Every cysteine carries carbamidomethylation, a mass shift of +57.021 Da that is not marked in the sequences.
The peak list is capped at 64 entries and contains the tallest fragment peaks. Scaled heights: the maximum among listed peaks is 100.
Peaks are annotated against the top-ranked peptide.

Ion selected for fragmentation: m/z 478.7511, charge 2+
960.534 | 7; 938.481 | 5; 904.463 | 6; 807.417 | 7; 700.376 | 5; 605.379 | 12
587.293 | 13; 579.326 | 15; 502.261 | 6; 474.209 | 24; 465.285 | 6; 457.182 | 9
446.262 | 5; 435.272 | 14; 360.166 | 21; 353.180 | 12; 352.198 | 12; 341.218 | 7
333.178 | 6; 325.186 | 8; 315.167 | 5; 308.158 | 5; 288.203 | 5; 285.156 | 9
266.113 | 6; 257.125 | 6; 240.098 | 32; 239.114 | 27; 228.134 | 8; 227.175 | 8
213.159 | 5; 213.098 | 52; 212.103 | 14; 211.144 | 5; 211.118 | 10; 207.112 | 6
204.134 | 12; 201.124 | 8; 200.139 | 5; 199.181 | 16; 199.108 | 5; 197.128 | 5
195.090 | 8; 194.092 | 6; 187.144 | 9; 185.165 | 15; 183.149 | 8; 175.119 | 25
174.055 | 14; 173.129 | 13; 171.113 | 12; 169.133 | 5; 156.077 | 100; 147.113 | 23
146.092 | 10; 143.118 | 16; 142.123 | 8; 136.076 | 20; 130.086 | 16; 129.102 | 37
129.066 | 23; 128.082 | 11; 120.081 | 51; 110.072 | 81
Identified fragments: 156.077: y1 +H; 213.098: y2 +G; 360.166: y3 +F; 474.209: y4 +N; 587.293: y5 +I; 700.376: y6 +L; 257.125: b2 +QQ; 457.182: y4-NH3; 239.114: b2-H2O; 240.098: b2-NH3; 352.198: b3-H2O; 353.180: b3-NH3; 465.285: b4-H2O; 579.326: b5-H2O; 199.181: int(LI-CO); 200.139: int(IN-CO); 227.175: int(LI); 228.134: int(IN); 341.218: int(LIN); 110.072: immonium H; 120.081: immonium F
First choice: QQLINFGH
Est. probability: 0.99
Error: +0.1 ppm | Explained intensity: 53% | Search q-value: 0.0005 | Cleavage: one end was not made by the enzyme

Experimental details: The study's record names Spodoptera frugiperda and Trichoplusia ni. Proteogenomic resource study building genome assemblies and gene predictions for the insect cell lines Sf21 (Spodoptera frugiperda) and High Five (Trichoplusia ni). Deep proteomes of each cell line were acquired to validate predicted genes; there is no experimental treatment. Peptides were produced with trypsin as the protease. Fragments with a clear isotope pattern were recalculated as singly charged ions.